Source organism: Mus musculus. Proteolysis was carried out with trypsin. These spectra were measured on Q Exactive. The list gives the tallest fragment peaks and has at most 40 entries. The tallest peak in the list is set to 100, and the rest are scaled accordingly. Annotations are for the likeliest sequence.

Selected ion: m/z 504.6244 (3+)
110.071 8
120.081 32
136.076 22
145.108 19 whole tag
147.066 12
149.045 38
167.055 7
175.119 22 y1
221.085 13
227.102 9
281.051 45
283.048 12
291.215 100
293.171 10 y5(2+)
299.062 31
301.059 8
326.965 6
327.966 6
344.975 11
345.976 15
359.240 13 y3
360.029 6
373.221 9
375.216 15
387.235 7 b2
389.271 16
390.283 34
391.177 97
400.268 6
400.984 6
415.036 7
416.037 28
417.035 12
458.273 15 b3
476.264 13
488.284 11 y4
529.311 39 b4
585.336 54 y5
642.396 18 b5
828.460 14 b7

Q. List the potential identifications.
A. (itraq4)-LEAALADVPELAR
ID confidence: 0.99

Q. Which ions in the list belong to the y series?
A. y1, y3, y4 and y5.

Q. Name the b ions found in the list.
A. b2, b3, b4, b5 and b7.

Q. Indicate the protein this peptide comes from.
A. 1,4-alpha-glucan-branching enzyme (Gbe1, Q9D6Y9), residues 18 to 30 (shared; other genes: 2).

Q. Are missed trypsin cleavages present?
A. Count: 0.